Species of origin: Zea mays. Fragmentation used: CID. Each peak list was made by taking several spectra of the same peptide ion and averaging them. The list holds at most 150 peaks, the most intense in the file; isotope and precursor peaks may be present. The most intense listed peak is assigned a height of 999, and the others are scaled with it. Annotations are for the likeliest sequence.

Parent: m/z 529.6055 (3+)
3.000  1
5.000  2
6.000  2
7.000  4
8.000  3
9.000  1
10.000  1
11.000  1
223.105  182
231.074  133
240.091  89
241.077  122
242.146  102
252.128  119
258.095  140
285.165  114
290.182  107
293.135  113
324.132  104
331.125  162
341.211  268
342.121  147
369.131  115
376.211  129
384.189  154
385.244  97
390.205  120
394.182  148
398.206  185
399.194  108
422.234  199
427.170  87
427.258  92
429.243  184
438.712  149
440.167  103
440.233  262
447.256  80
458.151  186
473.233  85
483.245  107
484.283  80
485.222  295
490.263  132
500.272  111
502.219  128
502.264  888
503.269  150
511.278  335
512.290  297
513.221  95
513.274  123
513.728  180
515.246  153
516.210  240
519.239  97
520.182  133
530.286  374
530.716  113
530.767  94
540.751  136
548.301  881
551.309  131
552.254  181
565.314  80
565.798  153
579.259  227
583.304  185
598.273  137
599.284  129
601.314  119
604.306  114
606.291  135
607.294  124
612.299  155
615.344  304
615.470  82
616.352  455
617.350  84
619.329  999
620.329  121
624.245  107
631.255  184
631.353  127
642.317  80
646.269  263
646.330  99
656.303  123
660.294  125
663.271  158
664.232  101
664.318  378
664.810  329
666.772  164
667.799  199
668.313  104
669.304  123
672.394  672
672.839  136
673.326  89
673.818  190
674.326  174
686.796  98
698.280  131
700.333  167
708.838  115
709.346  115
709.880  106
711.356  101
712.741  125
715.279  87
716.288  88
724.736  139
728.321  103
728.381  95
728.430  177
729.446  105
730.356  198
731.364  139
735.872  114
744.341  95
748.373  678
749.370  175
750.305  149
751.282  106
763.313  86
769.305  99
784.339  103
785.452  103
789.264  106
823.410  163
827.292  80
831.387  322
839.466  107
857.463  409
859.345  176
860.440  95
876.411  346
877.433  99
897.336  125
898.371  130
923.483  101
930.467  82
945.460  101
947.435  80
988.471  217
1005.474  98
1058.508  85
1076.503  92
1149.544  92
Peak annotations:
376.211,y4+
447.256,y5+ +A
548.301,y6+ +T
619.329,y7+ +A
748.373,y8+ +E
876.411,y9+ +Q
438.712,y9++
1005.474,y10+ +E
1076.503,y11+ +A
673.326,y14++ +PTA
708.838,y15++ +A
744.341,y16++ +A
242.146,b3+ +VAA
440.233,b5+ +PT
511.278,b6+ +A
711.356,b8+ +AE
429.243,y5-H2O+
601.314,y7-H2O+
730.356,y8-H2O+
1058.508,y11-H2O+
664.318,y14-H2O++
664.810,y14-NH3++
700.333,y15-NH3++
422.234,b5-H2O+
598.273,PTAAEQ internal
620.329,y7+ iso1
709.346,y15++ iso1
731.364,y8-H2O+ iso1
749.370,y8+ iso1
Sequence: VAAPTAAEQEATASAAK (confidence 99%)
Chemical formula: C66H111N19O26
Theoretical neutral mass: 1585.7948 Da
Matched intensity: 28%
Residues whose order the peaks leave open: P4-T5, S14-K17